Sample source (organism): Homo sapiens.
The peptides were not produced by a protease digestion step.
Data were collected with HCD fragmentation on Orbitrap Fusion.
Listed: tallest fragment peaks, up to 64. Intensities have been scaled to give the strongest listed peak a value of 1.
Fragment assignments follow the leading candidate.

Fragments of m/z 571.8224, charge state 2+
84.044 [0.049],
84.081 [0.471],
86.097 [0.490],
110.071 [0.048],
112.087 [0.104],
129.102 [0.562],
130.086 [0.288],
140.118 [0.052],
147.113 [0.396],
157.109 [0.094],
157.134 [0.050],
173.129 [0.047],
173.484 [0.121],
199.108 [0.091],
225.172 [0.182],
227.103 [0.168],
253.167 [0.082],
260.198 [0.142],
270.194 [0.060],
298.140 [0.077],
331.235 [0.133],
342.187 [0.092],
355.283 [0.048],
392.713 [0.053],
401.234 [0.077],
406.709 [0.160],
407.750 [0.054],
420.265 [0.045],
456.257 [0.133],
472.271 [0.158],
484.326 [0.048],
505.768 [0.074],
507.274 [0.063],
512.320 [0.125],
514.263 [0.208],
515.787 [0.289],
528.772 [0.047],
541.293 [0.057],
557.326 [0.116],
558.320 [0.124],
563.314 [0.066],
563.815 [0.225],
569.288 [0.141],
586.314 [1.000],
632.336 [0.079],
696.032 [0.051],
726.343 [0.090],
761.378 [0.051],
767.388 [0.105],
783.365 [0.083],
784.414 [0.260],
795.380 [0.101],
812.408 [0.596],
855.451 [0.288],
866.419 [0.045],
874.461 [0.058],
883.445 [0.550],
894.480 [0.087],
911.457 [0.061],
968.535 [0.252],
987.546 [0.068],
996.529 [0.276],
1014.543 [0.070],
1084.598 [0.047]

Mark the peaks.
y1 at 147.113, y2 at 260.198, y3 at 331.235, y5 at 557.326, b2 at 270.194, b3 at 401.234, b4 at 472.271, b5 at 586.314, b6++ at 342.187, b7 at 812.408, b7++ at 406.709, b8 at 883.445, b9 at 996.529, y1-H2O at 129.102, y1-NH3 at 130.086, b2-NH3 at 253.167, b5-NH3 at 569.288, b7-NH3 at 795.380, b8-NH3 at 866.419, a5 at 558.320, a7 at 784.414, a8 at 855.451, a9 at 968.535, parent-NH3++ at 563.314, internal PE-CO at 199.108, internal PE at 227.103, internal PEA at 298.140, E-H2O immonium at 84.044, K-NH3 immonium at 84.081, L/I immonium at 86.097, R-NH3 immonium at 112.087

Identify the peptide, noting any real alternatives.
RLMANPEALK - 99%

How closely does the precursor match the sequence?
The theoretical value, m/z 571.8212, yields a relative error of +2.2 ppm.